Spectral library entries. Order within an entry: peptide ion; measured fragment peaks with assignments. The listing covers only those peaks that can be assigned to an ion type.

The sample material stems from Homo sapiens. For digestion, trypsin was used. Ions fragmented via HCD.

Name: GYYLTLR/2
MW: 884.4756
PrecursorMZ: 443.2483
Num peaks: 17
136.0775 999 Y immonium
158.0942 20 y1-NH3
175.1211 156 y1
187.1465 41 int(LT-CO)
193.0996 651 a2
215.1420 31 int(LT)
221.0952 92 b2
249.1623 147 int(YL-CO)
271.1800 45 y2-NH3
277.1582 42 int(YL)
288.2068 43 y2
378.2059 19 int(YLT)
384.1589 45 b3
389.2554 304 y3
502.3410 451 y4
647.3960 17 y5-H2O
665.4067 759 y5
How sure: very strong

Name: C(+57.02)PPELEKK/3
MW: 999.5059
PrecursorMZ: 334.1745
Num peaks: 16
102.0549 316 E immonium
129.1019 999 y1-H2O
130.0859 601 y1-NH3
133.0425 372 a1
147.1123 896 y1
275.2071 105 y2
280.8312 66 y7^3+
328.1705 66 prec-H2O^3+
355.1428 130 b3
372.2167 197 y6^2+
386.2349 74 y3-H2O
420.7426 141 y7^2+
484.1835 72 b4
517.3321 76 y4
646.3749 80 y5
743.4282 100 y6
How sure: very strong

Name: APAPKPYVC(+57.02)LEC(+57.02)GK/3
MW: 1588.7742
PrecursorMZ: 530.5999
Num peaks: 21
102.0552 122 E immonium
129.1023 999 y1-H2O
130.0866 178 y1-NH3
133.0433 65 C(cam) immonium
136.0757 652 Y immonium
141.1022 422 a2
147.1129 224 y1
169.0971 340 b2
186.1241 48 y2-H2O
204.1344 64 y2
240.1344 73 b3
364.1640 107 y3
493.2104 56 y4
563.2570 60 y9^2+
585.3364 63 int(PKPYV)
605.2943 69 b11-NH3^2+
606.2952 70 y5
751.3716 70 y13-NH3^2+
766.3106 107 y6
865.3956 49 y7
1125.5043 191 y9
How sure: very strong